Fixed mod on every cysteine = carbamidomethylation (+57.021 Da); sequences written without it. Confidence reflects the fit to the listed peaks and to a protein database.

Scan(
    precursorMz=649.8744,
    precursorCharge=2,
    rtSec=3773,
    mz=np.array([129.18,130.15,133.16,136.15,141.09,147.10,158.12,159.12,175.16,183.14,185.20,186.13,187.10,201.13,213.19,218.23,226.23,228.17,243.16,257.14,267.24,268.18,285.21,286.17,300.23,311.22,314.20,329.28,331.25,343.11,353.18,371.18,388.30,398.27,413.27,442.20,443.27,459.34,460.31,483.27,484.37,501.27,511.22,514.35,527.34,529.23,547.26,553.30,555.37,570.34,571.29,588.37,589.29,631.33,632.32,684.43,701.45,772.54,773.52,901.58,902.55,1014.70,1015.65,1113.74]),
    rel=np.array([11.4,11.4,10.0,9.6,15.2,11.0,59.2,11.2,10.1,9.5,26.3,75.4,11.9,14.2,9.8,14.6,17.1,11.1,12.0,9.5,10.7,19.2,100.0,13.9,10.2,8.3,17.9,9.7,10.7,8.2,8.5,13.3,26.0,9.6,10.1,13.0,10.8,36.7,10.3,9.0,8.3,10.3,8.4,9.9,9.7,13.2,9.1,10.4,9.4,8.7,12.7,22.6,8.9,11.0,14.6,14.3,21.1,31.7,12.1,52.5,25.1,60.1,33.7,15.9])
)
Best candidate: NAVIEALEAGLAK (99%)
Mods: none
Formula: C57H99N15O19
Calculated monoisotopic mass: 1297.7242 Da
Share of listed intensity explained: 65%
Bond coverage: 11 of 12
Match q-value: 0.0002
From protein: Uncharacterized protein (Tb09.211.2700, Q38DN4)
Species: Trypanosoma brucei
Precursor neutral mass: 1297.734 Da
Marked peaks: b(3) at 285.21; b(2) at 186.13; y(10) at 1014.70; a(2) at 158.12; y(9) at 901.58; y(5) at 459.34; y(10)+i at 1015.65; y(8) at 772.54; y(4) at 388.30; y(9)+i at 902.55; y(6) at 588.37; y(7) at 701.45; b(3)-NH3 at 268.18; y(11) at 1113.74; y(2) at 218.23; y(7)-NH3 at 684.43; y(2)-NH3 at 201.13; y(8)+i at 773.52; y(1)-NH3 at 130.15; y(1)-H2O at 129.18; y(1) at 147.10; b(3)-H2O at 267.24; y(3) at 331.25; y(5)+i at 460.31; b(5) at 527.34; b(4) at 398.27; a(3) at 257.14; y(6)+i at 589.29; y(6)-H2O or a(6) at 570.34

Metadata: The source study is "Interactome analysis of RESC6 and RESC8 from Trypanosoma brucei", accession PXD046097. The specimen is from Trypanosoma brucei. Experimental condition: strain: procyclic form 29-13; material: mitochondrial extract; extract: streptavidin pulldown of biotinylated proteins; genotype: RESC8-TurboID, RESC14 RNAi. The peptides result from digestion with trypsin. MS instrument: Orbitrap Fusion Lumos | fragmentation: HCD. Fragments were measured at unit resolution, so match them within 0.5 m/z.